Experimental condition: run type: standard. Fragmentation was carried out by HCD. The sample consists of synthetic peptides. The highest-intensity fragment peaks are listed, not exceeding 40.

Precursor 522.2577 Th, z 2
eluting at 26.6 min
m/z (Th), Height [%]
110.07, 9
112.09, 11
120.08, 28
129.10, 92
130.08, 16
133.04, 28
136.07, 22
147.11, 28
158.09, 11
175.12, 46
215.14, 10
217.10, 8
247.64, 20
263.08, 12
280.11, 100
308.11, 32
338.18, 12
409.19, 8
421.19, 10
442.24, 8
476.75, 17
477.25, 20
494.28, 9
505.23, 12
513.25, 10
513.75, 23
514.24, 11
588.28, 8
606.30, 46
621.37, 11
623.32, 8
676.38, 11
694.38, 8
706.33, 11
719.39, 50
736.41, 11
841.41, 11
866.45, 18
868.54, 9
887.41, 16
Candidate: C[Carbamidomethyl]FLERYR
Certainty: firm, 99%
Chemical formula: C46H70N14O12S | Monoisotopic mass: 1042.5018 Da | Error: -0.9 ppm | Bonds covered: 6 of 6 | Order not fixed by the main ion series: none
Marked peaks: 112.09 [imm. R-NH3], 120.08 [imm. F], 133.04 [a1], 136.07 [imm. Y], 158.09 [y1-NH3], 175.12 [y1], 280.11 [a2], 308.11 [b2], 338.18 [y2], 421.19 [b3], 442.24 [y6²⁺], 477.25 [y3-NH3], 494.28 [y3], 513.25 [precursor-H2O²⁺], 513.75 [precursor-NH3²⁺], 606.30 [y4-NH3], 623.32 [y4], 706.33 [b5], 719.39 [y5-NH3], 736.41 [y5], 866.45 [y6-NH3]